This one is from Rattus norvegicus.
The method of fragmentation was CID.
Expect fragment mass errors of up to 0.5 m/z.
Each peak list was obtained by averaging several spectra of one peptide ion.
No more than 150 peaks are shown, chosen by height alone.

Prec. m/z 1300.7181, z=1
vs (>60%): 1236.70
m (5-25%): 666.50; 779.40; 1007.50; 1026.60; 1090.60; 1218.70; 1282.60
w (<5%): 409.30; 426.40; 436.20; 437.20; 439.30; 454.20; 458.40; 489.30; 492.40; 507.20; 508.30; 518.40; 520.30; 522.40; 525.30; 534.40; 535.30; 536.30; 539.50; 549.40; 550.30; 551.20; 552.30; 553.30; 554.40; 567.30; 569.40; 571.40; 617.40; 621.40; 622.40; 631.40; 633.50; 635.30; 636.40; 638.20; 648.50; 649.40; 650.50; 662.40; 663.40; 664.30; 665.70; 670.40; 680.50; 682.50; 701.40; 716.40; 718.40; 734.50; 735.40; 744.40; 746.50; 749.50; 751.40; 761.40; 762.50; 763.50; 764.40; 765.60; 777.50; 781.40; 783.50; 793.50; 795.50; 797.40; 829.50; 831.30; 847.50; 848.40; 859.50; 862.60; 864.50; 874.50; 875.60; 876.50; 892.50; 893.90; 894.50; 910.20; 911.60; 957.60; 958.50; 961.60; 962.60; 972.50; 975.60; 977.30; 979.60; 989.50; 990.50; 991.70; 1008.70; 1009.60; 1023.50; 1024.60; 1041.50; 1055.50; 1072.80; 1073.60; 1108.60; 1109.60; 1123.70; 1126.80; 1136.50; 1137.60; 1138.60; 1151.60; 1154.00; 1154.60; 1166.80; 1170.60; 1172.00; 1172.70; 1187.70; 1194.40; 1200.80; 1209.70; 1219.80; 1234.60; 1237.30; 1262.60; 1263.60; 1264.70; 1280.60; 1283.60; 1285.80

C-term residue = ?
Lysine [K].

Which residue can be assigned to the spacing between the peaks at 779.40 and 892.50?
The interval measures 113.10 and matches leucine or isoleucine (L/I), residue mass 113.08.

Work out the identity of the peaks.
1007.50 -> b(9), 1282.60 -> prec-H2O, 779.40 -> b(7), 1090.60 -> y(9), 892.50 -> b(8), 635.30 -> y(5), 975.60 -> y(8), 636.40 -> y(5) isotope

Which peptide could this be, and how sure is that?
IPDQLVILDM(ox)K 99%

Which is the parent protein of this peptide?
Transmembrane emp24 domain-containing protein 10 (Tmed10, Q63584), residues 117 to 127.